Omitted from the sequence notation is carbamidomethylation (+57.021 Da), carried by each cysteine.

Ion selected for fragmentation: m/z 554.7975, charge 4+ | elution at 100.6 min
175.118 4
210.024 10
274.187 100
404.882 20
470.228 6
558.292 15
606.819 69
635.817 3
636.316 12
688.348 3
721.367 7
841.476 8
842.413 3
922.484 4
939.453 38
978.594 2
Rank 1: IKQEIGTAYPGGEVREVDVR (0.90)
PTMs: none
Error: +0.5 ppm
Bonds covered: 5 of 19
Protein: Cell shape-determining protein MreB (mreB, Q88PB7)
Species: Pseudomonas putida
Order taken from the database: I1-A8, G11-D18
Peak labels: 175.118: y1 | 274.187: y2 | 404.882: y11^3 | 558.292: y10^2 | 606.819: y11^2 | 688.348: y12^2 | 841.476: b8

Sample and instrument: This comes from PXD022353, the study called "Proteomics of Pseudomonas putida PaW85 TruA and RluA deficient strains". Sample from Pseudomonas putida KT2440. Experimental condition: strain: PaW85 (KT2440 isogenic); material: whole cells; genotype: truA deletion; medium: M9 glucose + casamino acids; time: mid-log phase. Proteolysis: trypsin. Mass spectrometer: LTQ Orbitrap XL.